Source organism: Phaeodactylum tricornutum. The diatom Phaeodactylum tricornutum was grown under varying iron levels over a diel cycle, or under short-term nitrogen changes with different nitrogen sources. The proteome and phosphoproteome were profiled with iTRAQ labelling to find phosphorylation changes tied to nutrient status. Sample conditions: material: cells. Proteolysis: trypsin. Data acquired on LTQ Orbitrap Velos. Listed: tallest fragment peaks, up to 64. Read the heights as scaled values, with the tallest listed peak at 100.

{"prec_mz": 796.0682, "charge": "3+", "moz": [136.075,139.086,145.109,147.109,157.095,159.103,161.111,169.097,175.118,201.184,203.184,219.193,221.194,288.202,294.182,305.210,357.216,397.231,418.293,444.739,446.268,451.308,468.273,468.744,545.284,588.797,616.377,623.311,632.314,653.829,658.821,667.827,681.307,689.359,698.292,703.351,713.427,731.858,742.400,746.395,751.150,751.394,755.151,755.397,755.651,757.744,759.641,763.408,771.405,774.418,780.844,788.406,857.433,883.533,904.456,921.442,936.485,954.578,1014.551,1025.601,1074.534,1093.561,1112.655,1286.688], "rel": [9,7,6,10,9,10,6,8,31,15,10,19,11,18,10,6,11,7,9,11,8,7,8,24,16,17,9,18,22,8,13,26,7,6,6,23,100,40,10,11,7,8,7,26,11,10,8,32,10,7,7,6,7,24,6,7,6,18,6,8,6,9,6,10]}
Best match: [iTRAQ8plex]-ERTNT[Phospho]GGSSSAAGIPAVASLR
Est. probability: 45%
Alternatives: [iTRAQ8plex]-ERT[Phospho]NTGGSSSAAGIPAVASLR 30%; [iTRAQ8plex]-ERTNTGGS[Phospho]SSAAGIPAVASLR 20%
Taxon: Phaeodactylum tricornutum
Fragment ions under the best match: [(169.097, "internal PA"), (175.118, "y1"), (288.202, "y2"), (305.210, "intact tag"), (357.216, "y7^2+"), (444.739, "b5-98^2+"), (446.268, "y4"), (545.284, "b8-98^2+"), (588.797, "b9-98^2+"), (616.377, "y6"), (632.314, "b10-98^2+"), (667.827, "b11-98^2+"), (681.307, "b10^2+"), (703.351, "b12-98^2+"), (713.427, "y7"), (731.858, "b13-98^2+"), (742.400, "y17-98^2+"), (763.408, "p-98^3+"), (780.844, "b13^2+"), (788.406, "b4-17"), (883.533, "y9"), (921.442, "b16^2+"), (954.578, "y10"), (1025.601, "y11"), (1112.655, "y12"), (1286.688, "y14")]